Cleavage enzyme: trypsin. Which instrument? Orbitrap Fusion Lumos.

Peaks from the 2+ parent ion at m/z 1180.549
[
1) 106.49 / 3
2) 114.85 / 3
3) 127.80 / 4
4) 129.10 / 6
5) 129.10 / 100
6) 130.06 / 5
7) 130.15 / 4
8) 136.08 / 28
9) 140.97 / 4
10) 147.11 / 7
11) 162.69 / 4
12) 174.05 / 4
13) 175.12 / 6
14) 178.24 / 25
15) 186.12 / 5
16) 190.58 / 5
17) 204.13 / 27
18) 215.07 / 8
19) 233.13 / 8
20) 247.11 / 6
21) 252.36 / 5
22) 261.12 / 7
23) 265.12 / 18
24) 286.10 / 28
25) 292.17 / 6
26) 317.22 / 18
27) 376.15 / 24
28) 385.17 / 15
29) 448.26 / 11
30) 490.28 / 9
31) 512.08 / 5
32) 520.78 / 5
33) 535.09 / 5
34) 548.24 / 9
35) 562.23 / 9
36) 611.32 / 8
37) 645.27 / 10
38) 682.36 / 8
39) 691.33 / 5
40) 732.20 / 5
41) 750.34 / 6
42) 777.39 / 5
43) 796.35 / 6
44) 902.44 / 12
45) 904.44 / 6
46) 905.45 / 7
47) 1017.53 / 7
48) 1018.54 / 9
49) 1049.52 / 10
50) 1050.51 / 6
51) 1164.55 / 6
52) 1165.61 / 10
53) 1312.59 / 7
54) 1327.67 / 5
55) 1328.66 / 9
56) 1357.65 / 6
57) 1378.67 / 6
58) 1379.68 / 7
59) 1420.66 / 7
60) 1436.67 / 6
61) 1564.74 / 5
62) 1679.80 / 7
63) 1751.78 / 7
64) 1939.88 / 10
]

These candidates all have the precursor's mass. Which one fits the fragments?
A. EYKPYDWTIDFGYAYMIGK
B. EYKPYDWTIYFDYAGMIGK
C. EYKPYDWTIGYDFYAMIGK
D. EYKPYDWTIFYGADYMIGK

A, peptide EYKPYDWTIDFGYAYMIGK. How many b and y ions does each candidate match? 13 for A, 10 for B, 11 for C and 11 for D.

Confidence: very strong, 99%
Ion assignments: 129.10 y1-18, 136.08 immonium Y, 147.11 y1, 186.12 y2-18, 204.13 y2, 265.12 a2, 317.22 y3, 376.15 int PYD, 448.26 y4, 562.23 int PYDW, 611.32 y5, 682.36 y6, 796.35 b6, 902.44 y8, 1049.52 y9, 1164.55 y10, 1378.67 y12, 1379.68 y12+i, 1564.74 y13, 1939.88 y16